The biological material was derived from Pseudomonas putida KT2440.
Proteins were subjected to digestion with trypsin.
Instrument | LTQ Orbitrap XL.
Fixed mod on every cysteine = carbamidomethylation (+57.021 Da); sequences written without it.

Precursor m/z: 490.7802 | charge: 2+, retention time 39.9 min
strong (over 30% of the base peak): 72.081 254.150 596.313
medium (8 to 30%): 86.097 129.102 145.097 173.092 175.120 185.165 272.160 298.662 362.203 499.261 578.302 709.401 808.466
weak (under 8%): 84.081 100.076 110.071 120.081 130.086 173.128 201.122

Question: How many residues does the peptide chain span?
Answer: Residue count: 10.

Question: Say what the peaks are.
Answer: 72.081: imm(V), 84.081: imm(K-NH3), 86.097: imm(L/I), 110.071: imm(H), 129.102: y1-H2O, 130.086: y1-NH3, 145.097: a2, 173.092: b2, 173.128: int TV-CO, 201.122: int TV, 254.150: b3-H2O, 272.160: b3, 298.662: y6 2+, 362.203: y4, 499.261: y5, 578.302: y6-H2O, 596.313: y6, 709.401: y7, 808.466: y8

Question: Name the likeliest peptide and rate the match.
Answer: ATVLPHGTGK - confident

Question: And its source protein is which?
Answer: Large ribosomal subunit protein uL1 (rplA, Q88QP4), residues 62 to 71.

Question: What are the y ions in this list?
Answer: y4, y5, y6, y7 and y8.

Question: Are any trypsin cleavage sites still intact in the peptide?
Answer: No missed sites.